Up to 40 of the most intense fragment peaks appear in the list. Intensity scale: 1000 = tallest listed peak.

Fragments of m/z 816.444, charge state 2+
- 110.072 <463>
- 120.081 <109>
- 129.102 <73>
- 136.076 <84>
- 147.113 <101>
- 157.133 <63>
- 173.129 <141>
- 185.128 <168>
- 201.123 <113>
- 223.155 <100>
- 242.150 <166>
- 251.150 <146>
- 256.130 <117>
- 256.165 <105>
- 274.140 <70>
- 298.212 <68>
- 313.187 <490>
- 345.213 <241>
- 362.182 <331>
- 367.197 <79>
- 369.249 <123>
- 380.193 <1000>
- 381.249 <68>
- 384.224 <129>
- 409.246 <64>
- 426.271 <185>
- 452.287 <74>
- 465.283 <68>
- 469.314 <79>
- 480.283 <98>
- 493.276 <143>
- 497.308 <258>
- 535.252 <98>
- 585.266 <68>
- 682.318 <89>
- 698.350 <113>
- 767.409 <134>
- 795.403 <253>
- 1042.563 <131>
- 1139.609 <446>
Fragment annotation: 147.113: y1, 345.213: y3, 1042.563: y9, 1139.609: y10, 380.193: b3, 493.276: b4, 129.102: y1-H2O, 362.182: b3-H2O, 465.283: a4, 223.155: int. LH-CO, 251.150: int. LH, 535.252: int. PPPNE, 585.266: int. PPNEF, 682.318: int. PPPNEF, 698.350: int. PPNEFI, 110.072: immonium H, 120.081: immonium F
Potential peptides:
1) ELHLPPPNEFIPTK (90%)
Chemical formula: C77H118N18O21; Calculated monoisotopic mass: 1630.8719 Da; Explained intensity: 54%; Backbone bonds with an ion: 5 of 13; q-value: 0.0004; Order not fixed by the main ion series: E1-H3, P6-I11, P12-T13

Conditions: Organisms in this study: Spodoptera frugiperda and Trichoplusia ni. Conditions of this sample: strain: Sf21; material: cells; extract: tryptic peptides, high pH reversed-phase prefractionated; method: MaxQuant Andromeda peak list, HCD FTMS. Enzymatic digestion was performed using trypsin. Multiply charged fragments may be listed at their singly charged m/z, since the data were charge-deconvoluted.